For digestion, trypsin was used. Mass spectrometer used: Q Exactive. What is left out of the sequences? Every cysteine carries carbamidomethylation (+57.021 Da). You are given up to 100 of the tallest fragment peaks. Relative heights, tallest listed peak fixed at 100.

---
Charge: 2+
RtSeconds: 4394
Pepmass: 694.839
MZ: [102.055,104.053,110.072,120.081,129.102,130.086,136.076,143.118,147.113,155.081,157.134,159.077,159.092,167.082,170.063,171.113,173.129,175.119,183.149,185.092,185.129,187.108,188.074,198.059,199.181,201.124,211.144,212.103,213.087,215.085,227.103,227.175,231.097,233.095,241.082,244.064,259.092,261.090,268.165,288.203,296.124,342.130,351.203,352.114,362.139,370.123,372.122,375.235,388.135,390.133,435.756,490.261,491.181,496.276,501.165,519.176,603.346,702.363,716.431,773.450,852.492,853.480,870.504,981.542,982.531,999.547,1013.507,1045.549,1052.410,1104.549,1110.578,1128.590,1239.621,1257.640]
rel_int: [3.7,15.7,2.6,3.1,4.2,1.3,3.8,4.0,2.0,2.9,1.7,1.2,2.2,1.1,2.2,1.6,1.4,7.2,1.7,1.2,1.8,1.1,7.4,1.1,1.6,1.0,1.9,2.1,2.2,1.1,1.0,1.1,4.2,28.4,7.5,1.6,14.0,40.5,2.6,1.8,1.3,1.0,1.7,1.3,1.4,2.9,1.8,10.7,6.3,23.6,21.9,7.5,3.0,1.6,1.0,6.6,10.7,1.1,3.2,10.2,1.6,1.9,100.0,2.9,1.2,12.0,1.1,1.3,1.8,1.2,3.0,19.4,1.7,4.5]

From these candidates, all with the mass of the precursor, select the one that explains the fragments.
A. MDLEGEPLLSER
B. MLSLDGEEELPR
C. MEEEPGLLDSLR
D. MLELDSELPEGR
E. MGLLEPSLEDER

Option: C; peptide: MEEEPGLLDSLR.

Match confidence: near certain
Peak labels:
imm(E): 102.055
imm(M): 104.053
internal-GL-CO: 143.118
internal-PG: 155.081
internal-GL: 171.113
internal-SL-CO: 173.129
y1: 175.119
internal-LL-CO: 199.181
internal-SL: 201.124
internal-EP: 227.103
internal-LL: 227.175
internal-EE-CO: 231.097
a2: 233.095
internal-EE-H2O: 241.082
internal-EE: 259.092
b2: 261.090
internal-PGL: 268.165
y2: 288.203
a3: 362.139
internal-EEE-H2O: 370.123
b3-H2O: 372.122
y3: 375.235
internal-EEE: 388.135
b3: 390.133
y8++: 435.756
y4: 490.261
a4: 491.181
internal-PGLLD: 496.276
b4-H2O: 501.165
b4: 519.176
y5: 603.346
y6: 716.431
y7: 773.450
y8-H2O: 852.492
y8-NH3: 853.480
y8: 870.504
y9-H2O: 981.542
y9: 999.547
y10-H2O: 1110.578
y10: 1128.590
y11-H2O: 1239.621
y11: 1257.640